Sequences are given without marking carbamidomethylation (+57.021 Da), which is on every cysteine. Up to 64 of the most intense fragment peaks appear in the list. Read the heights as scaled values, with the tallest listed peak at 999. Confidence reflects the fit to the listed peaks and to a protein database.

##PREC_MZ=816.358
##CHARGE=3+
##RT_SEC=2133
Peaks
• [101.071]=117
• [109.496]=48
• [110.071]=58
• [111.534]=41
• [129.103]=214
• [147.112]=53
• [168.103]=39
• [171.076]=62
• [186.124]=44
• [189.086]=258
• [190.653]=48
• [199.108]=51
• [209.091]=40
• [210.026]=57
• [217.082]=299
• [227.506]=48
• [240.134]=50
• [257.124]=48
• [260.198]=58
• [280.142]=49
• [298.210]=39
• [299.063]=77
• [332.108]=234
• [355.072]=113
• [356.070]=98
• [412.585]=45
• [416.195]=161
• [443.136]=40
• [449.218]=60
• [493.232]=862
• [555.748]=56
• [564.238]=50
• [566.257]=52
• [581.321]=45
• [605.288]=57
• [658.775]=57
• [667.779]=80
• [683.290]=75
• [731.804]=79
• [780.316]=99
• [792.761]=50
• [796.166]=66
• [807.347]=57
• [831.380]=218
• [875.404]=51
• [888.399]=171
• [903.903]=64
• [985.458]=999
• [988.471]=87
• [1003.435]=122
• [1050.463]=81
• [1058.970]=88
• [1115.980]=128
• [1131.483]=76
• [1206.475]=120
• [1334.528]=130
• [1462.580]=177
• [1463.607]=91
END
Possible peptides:
  SEDPDVHPEAEQQPGPESGEGQK | probable
Modifications: none
Formula: C100H151N29O43
Bonds covered: 10 of 22
Observed mass: 2446.052 Da
Cleavage: one end was not made by the enzyme
Order not fixed by the main ion series: S1-E2, P4-H7, P8-E11, P16-E17, S18-Q22
Explained peaks:
- 147.112: y1
- 605.288: y6
- 831.380: y8
- 416.195: y8 2+
- 888.399: y9
- 985.458: y10
- 493.232: y10 2+
- 1115.980: y21 2+
- 217.082: b2
- 332.108: b3
- 780.316: b7
- 1206.475: b11
- 1334.528: b12
- 667.779: b12 2+
- 1462.580: b13
- 731.804: b13 2+
- 129.103: y1-H2O
- 658.775: b12-H2O 2+
- 189.086: a2
- 257.124: int QQ
- 101.071: imm. Q
- 110.071: imm. H

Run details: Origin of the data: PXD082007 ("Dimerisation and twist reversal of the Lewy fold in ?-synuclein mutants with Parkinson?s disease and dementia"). The sample comes from Homo sapiens. Sarkosyl-insoluble pellets dissolved in hexafluoroisopropanol, dried, reduced/alkylated in urea, digested with Lys-C then trypsin, desalted on C18/Poros R3 stage tips; label-free LC-MS/MS on Q Exactive Plus Orbitrap. Conditions of this sample: material: brain; extract: sarkosyl-insoluble fraction; method: label-free LC-MS/MS, Q Exactive Plus. The sample was digested using trypsin. Ion dissociation was performed by HCD.